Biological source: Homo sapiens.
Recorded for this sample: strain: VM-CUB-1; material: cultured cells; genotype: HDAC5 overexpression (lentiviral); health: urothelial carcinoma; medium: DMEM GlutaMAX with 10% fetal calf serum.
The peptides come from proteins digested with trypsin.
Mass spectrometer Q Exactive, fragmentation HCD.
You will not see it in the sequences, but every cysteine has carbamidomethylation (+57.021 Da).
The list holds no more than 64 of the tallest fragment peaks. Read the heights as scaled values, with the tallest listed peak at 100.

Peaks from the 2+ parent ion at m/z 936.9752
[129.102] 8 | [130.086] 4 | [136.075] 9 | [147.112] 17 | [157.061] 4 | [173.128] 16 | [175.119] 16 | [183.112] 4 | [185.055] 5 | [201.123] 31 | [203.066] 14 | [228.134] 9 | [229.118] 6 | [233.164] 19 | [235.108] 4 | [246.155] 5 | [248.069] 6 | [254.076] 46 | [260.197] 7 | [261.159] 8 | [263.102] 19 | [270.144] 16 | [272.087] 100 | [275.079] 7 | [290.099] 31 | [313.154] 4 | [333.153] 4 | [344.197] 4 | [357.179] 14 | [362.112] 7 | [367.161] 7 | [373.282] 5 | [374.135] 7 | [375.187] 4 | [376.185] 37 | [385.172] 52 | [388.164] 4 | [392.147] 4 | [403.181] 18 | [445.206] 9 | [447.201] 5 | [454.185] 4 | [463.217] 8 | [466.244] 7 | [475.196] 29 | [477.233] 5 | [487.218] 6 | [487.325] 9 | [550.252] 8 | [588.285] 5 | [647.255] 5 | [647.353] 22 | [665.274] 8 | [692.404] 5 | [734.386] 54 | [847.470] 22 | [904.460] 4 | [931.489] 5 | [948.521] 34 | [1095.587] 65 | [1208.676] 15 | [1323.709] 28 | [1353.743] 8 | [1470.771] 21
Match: DSSLFDIFTLSCNLLK
Posterior probability: 99%
Molecular formula: C84H133N19O27S | Calculated mass: 1871.9339 Da | Error: +1.0 ppm | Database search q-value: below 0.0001 | Protein: Exportin-7 (XPO7, Q9UIA9) | Location: 183-198 | Taxon: Homo sapiens | Observed mass: 1871.936 Da | Order not fixed by the main ion series: D1-S2
Annotated peaks: 129.102 y1-H2O | 130.086 y1-NH3 | 147.112 y1 | 173.128 internal-SL-CO | 183.112 internal-SL-H2O | 185.055 b2-H2O | 201.123 internal-SL | 203.066 b2 | 228.134 internal-NL | 229.118 internal-DI | 233.164 internal-LF-CO | 235.108 internal-FD-CO | 248.069 internal-SC | 260.197 y2 | 261.159 internal-LF | 263.102 internal-FD | 272.087 b3-H2O | 275.079 internal-CN | 290.099 b3 | 362.112 internal-SCN | 373.282 y3 | 375.187 a4 | 376.185 internal-LFD | 385.172 b4-H2O | 388.164 internal-CNL | 403.181 b4 | 463.217 internal-SLFD | 466.244 y8-NH3^2 | 475.196 internal-LSCN | 477.233 internal-DIFT | 487.325 y4 | 550.252 b5 | 647.353 y5 | 665.274 b6 | 734.386 y6 | 847.470 y7 | 931.489 y8-NH3 | 948.521 y8 | 1095.587 y9 | 1208.676 y10 | 1323.709 y11 | 1470.771 y12